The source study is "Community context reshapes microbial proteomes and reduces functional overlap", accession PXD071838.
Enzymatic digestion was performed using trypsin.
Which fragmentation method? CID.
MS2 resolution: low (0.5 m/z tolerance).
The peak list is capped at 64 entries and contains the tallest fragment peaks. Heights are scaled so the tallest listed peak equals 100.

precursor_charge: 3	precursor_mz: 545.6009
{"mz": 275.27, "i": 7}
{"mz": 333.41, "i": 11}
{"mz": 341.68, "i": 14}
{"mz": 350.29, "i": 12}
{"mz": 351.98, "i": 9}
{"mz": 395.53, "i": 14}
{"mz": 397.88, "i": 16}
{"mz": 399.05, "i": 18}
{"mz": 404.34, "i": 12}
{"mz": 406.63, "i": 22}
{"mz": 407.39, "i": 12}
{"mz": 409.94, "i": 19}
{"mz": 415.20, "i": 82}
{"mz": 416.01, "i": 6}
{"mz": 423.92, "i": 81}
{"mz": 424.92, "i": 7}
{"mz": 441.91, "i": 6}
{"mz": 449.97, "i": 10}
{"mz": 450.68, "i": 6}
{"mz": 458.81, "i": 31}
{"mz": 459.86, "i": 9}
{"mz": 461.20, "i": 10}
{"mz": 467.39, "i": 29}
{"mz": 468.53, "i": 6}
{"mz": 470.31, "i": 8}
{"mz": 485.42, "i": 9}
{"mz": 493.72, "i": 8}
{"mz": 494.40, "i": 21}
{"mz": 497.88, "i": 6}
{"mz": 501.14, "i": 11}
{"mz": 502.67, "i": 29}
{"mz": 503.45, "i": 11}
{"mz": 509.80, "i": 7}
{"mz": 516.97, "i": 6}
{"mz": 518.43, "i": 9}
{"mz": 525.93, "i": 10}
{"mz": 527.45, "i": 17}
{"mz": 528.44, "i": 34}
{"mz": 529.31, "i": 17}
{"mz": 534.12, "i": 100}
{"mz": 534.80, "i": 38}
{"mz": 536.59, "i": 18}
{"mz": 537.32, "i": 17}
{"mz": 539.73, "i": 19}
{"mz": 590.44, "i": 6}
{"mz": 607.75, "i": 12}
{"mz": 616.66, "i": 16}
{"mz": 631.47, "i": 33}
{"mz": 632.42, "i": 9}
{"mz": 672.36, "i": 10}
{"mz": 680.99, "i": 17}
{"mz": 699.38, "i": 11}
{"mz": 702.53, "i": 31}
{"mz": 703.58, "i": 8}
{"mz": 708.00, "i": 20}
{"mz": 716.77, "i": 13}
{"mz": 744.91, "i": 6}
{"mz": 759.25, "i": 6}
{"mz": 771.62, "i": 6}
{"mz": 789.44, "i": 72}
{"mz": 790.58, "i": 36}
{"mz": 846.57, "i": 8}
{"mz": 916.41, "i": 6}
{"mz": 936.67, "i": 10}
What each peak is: 275.27 -> y3, 350.29 -> b6++, 351.98 -> y7++, 395.53 -> y8++, 404.34 -> y4, 423.92 -> b7++, 467.39 -> b8++, 516.97 -> y10-H2O++, 525.93 -> y10++, 539.73 -> parent-H2O+++, 616.66 -> b11++, 631.47 -> y6, 632.42 -> y6 isotope, 680.99 -> b12++, 699.38 -> b6, 702.53 -> y7, 703.58 -> y7 isotope, 716.77 -> b13++, 744.91 -> b14++, 789.44 -> y8, 790.58 -> y8 isotope, 846.57 -> b7, 936.67 -> y9
Plausible peptides:
1. ARDNQNFSANLEAGK (prob. 0.99)
Molecular formula: C67H107N23O25 | Calculated monoisotopic mass: 1633.7808 Da | Precursor mass error: +0.0 ppm | Cleavages seen: 9 of 14 | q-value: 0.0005 | Neutral mass: 1633.781 Da | Residues the ladder does not order: A1-Q5, N10-L11